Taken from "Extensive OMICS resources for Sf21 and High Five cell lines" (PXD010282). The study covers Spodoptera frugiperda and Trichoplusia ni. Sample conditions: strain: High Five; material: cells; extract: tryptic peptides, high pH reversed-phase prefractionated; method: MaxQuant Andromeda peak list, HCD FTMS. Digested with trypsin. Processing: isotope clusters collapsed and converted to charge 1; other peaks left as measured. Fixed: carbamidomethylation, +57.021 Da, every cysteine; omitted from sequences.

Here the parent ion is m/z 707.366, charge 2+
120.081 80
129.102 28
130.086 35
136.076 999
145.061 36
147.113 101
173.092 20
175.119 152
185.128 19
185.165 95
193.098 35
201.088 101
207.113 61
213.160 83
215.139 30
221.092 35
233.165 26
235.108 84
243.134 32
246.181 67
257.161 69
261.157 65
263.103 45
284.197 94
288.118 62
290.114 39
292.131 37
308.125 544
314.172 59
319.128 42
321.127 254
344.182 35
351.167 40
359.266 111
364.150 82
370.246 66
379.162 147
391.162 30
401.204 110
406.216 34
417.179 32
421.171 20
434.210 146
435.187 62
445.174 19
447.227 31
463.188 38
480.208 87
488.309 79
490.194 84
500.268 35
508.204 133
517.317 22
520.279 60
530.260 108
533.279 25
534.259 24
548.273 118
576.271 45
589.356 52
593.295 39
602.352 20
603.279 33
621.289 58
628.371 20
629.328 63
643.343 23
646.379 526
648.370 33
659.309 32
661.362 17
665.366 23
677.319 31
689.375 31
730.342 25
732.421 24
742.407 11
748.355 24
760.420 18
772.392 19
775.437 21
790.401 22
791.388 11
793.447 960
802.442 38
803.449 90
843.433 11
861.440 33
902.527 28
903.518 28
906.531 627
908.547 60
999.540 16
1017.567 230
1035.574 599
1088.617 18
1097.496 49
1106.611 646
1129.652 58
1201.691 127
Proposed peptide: SGYAELFGTELVK - firm, 99%
Backbone bonds with an ion: 11 of 12; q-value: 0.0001; Neutral mass: 1412.717 Da
Identified fragments: 120.081 imm F | 129.102 y1-H2O | 130.086 y1-NH3 | 136.076 imm Y | 145.061 b2 | 147.113 y1 | 173.092 int(AE-CO) | 185.165 int(LV-CO) | 193.098 int(GY-CO) | 201.088 int(AE) | 207.113 int(YA-CO) | 213.160 int(LV) | 215.139 int(EL-CO) | 221.092 int(GY) | 235.108 int(YA) | 243.134 int(EL) | 246.181 y2 | 288.118 int(GTE) | 290.114 b3-H2O | 292.131 int(GYA) | 308.125 b3 | 314.172 int(AEL) | 344.182 int(TEL) | 351.167 a4 | 359.266 y3 | 364.150 int(YAE) | 379.162 b4 | 401.204 int(GTEL) | 421.171 int(GYAE) | 435.187 int(FGTE) | 447.227 int(ELFG) | 480.208 a5 | 488.309 y4 | 490.194 b5-H2O | 508.204 b5 | 589.356 y5 | 593.295 a6 | 603.279 b6-H2O | 621.289 b6 | 628.371 y6-H2O | 646.379 y6 | 775.437 y7-H2O | 793.447 y7 | 906.531 y8 | 1017.567 y9-H2O | 1035.574 y9 | 1106.611 y10